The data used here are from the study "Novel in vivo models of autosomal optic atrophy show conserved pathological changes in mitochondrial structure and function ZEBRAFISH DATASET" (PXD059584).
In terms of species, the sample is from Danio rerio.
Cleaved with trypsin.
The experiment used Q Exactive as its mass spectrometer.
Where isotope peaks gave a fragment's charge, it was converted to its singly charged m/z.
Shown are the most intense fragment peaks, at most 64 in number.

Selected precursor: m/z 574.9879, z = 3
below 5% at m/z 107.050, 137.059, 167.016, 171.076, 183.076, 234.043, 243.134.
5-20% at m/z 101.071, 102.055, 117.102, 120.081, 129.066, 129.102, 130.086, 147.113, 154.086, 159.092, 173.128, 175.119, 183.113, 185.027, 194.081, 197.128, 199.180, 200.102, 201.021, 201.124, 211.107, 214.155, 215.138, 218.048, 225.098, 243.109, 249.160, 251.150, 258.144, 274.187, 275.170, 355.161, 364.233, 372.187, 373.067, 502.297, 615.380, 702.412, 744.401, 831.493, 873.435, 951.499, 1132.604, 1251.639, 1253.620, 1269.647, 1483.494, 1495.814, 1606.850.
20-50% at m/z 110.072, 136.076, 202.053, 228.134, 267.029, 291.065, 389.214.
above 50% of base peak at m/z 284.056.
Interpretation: VQLLHSQNTSLLNQK
P(correct): 50%
Other candidates: VQLLHSQNTSLINQK 50%
Precursor neutral mass: 1721.942 Da
Labelled peaks under the best match: 101.071 [immonium Q]; 110.072 [immonium H]; 129.102 [y1-H2O+]; 130.086 [y1-NH3+]; 147.113 [y1+]; 211.107 [b2-NH3+]; 228.134 [b2+]; 258.144 [y2-NH3+]; 275.170 [y2+]; 364.233 [int(LLH)]; 372.187 [y3-NH3+]; 389.214 [y3+]; 502.297 [y4+]; 615.380 [y5+]; 702.412 [y6+]; 1132.604 [y10+]; 1251.639 [y11-H2O+]; 1269.647 [y11+]; 1495.814 [y13+]; 1606.850 [y14-NH3+]